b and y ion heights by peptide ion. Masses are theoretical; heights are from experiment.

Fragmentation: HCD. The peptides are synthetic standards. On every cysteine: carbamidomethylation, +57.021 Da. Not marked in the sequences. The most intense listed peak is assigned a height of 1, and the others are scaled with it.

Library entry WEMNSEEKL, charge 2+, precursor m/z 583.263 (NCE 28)
132.10 | 0.21 y1
260.20 | 0.18 y2
316.13 | 0.52 b2
389.24 | 0.12 y3
447.17 | 0.08 b3
605.31 | 0.11 y5
719.36 | 0.27 y6
850.40 | 1.00 y7
979.44 | 0.54 y8

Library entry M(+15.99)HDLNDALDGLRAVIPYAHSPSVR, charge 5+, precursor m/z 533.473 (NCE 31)
175.12 | 0.10 y1
285.10 | 0.11 b2
314.13 | 0.11 b5^2
341.69 | 0.33 y6^2
371.64 | 0.33 b6^2
377.20 | 0.12 y7^2
400.13 | 0.20 b3
407.16 | 0.07 b7^2
458.27 | 0.41 y4
458.74 | 0.05 y8^2
507.26 | 0.52 y9^2
513.21 | 0.19 b4
541.64 | 0.36 y15^3
545.30 | 0.57 y5
563.80 | 0.05 y10^2
579.98 | 1.00 y16^3
617.68 | 0.90 y17^3
627.26 | 0.14 b5
641.36 | 0.20 y18^3
679.70 | 0.10 y19^3
682.36 | 0.36 y6
719.84 | 0.10 b13^2
742.28 | 0.52 b6
753.40 | 0.24 y7
813.32 | 0.32 b7
916.46 | 0.13 y8
1013.52 | 0.14 y9

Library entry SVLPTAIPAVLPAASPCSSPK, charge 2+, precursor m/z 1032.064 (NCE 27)
147.11 | 0.01 y1
187.11 | 0.03 b2
244.17 | 0.01 y2
300.19 | 0.02 b3
397.24 | 0.01 b4
498.29 | 0.01 b5
569.33 | 0.19 b6
675.31 | 0.05 y6
682.41 | 0.19 b7
691.36 | 0.06 y14^2
747.90 | 0.02 y15^2
762.35 | 0.03 y7
833.38 | 0.01 y8
850.50 | 0.01 b9
882.47 | 0.10 y18^2
939.01 | 0.02 y19^2
949.57 | 0.02 b10
1001.47 | 0.24 y10
1062.66 | 0.02 b11
1114.56 | 0.10 y11
1213.62 | 0.02 y12
1284.66 | 0.02 y13
1381.71 | 1.00 y14
1494.80 | 0.07 y15
1565.84 | 0.01 y16
1763.94 | 0.02 y18

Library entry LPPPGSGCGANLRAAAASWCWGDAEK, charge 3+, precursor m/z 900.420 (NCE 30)
147.11 | 0.08 y1
211.14 | 0.33 b2
276.16 | 0.02 y2
308.20 | 0.05 b3
347.19 | 0.12 y3
462.22 | 0.01 y4
519.24 | 0.08 y5
705.32 | 0.07 y6
846.40 | 0.02 y15^2
865.35 | 0.02 y7
1148.01 | 0.11 y22^2
1196.53 | 0.44 y23^2
1209.50 | 0.02 y10
1245.06 | 1.00 y24^2

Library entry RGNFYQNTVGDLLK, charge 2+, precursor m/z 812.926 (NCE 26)
147.11 | 0.84 y1
260.20 | 0.73 y2
373.28 | 0.73 y3
475.24 | 0.08 b4
488.31 | 0.06 y4
491.23 | 0.19 b8^2
540.76 | 0.13 b9^2
545.33 | 0.42 y5
569.28 | 0.07 b10^2
626.79 | 0.51 b11^2
638.30 | 0.14 b5
644.40 | 0.09 y6
683.33 | 0.19 b12^2
739.87 | 0.06 b13^2
745.45 | 0.09 y7
766.36 | 0.21 b6
859.49 | 0.04 y8
880.41 | 0.17 b7
981.45 | 0.20 b8
987.55 | 0.04 y9
1080.52 | 0.34 b9
1137.54 | 0.11 b10
1252.57 | 1.00 b11
1365.65 | 0.48 b12
1478.74 | 0.38 b13

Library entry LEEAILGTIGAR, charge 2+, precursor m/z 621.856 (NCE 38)
175.12 | 0.18 y1
243.13 | 0.71 b2
246.16 | 0.02 y2
303.18 | 0.11 y3
372.18 | 0.27 b3
416.26 | 0.07 y4
443.21 | 0.24 b4
517.31 | 0.12 y5
574.33 | 0.94 y6
687.41 | 1.00 y7
800.50 | 0.39 y8
871.54 | 0.31 y9
1000.58 | 0.39 y10
1129.62 | 0.05 y11

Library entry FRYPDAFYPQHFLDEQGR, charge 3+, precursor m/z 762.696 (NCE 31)
175.12 | 0.24 y1
245.12 | 0.04 y4^2
304.18 | 0.07 b2
360.20 | 0.13 y3
449.22 | 0.09 b7^2
467.24 | 0.04 b3
489.24 | 0.34 y4
501.24 | 0.60 y8^2
530.75 | 0.08 b8^2
604.27 | 0.29 y5
613.80 | 0.54 y10^2
643.30 | 0.04 b10^2
679.32 | 0.30 b5
695.33 | 0.19 y11^2
711.83 | 0.30 b11^2
717.35 | 0.73 y6
750.36 | 0.33 b6
785.37 | 0.12 b12^2
804.38 | 0.10 y13^2
864.42 | 1.00 y7
897.43 | 0.77 b7
899.42 | 0.20 b14^2
910.42 | 0.09 y15^2
1001.48 | 0.52 y8
1060.49 | 0.85 b8
1129.54 | 0.15 y9
1226.59 | 0.40 y10
1285.60 | 0.42 b10

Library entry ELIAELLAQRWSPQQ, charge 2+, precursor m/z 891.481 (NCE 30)
147.08 | 0.06 y1
243.13 | 0.33 b2
275.14 | 0.08 y2
356.22 | 0.17 b3
372.19 | 1.00 y3
427.26 | 0.15 b4
459.22 | 0.17 y4
556.30 | 0.21 b5
557.29 | 0.03 y9^2
569.33 | 0.01 b10^2
645.30 | 0.02 y5
662.37 | 0.01 b11^2
669.38 | 0.17 b6
705.89 | 0.01 b12^2
782.47 | 0.04 b7
801.40 | 0.17 y6
818.45 | 0.01 b14^2
853.50 | 0.02 b8
929.46 | 0.22 y7
981.56 | 0.01 b9
1000.50 | 0.42 y8
1113.58 | 0.27 y9
1137.66 | 0.14 b10
1226.66 | 0.16 y10
1323.74 | 0.11 b11
1355.71 | 0.10 y11
1410.77 | 0.52 b12
1426.74 | 0.13 y12
1539.83 | 0.02 y13
1635.89 | 0.01 b14

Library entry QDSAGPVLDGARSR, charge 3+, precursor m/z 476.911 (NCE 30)
175.12 | 0.02 y1
244.09 | 0.06 b2
262.15 | 0.02 y2
273.66 | 0.37 y5^2
331.12 | 0.01 b3
331.17 | 0.03 y6^2
387.71 | 0.14 y7^2
437.25 | 0.09 y8^2
485.78 | 0.54 y9^2
514.29 | 1.00 y10^2
546.31 | 0.11 y5
549.80 | 0.27 y11^2
593.32 | 0.49 y12^2
627.81 | 0.02 b13^2
650.83 | 0.17 y13^2
661.34 | 0.03 y6
774.42 | 0.02 y7